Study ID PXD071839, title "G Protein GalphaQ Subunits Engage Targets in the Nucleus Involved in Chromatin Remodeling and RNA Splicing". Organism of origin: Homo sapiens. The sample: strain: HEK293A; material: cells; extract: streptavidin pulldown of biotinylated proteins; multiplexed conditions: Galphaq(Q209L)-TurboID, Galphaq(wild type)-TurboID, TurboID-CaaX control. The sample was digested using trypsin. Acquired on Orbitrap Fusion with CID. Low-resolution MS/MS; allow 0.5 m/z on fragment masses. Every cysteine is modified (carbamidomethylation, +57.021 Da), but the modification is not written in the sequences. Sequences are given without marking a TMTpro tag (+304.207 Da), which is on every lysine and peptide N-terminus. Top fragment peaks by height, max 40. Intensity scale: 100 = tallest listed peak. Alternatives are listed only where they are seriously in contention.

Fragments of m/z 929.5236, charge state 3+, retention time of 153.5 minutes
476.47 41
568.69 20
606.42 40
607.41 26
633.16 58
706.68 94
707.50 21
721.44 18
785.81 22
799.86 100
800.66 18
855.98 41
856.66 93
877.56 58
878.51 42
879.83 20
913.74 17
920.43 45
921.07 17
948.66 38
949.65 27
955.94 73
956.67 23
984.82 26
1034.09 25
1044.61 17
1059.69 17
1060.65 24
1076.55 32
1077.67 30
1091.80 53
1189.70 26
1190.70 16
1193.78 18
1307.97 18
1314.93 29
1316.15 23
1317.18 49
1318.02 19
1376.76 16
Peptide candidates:
1) VKDALEFWLQAGVDGFQVR: 0.99
Mods: only the fixed ones | Chemical formula: C117[13C]14H202N28[15N]4O34 | Calculated monoisotopic mass: 2785.5412 Da | Error: +2.8 ppm | Share of listed intensity explained: 57% | Bond coverage: 10 of 18 | Protein's organism: Homo sapiens | Observed mass: 2785.549 Da | Order taken from the database: V1-D3, A4-L5, G12-V13, G15-R19
Fragment annotation: b8++ (799.86) | b7++ (706.68) | b11++ (955.94) | b6++ (633.16) | y8 (877.56) | b10++ (920.43) | y8 isotope (878.51) | b3++ (476.47) | b9++ (855.98) | y5 (606.42) | y9 (948.66) | y10 (1076.55) | y9 isotope (949.65) | y11 (1189.70) | b13++ (1034.09) | b5++ (568.69) | y6 (721.44) | y11 isotope (1190.70)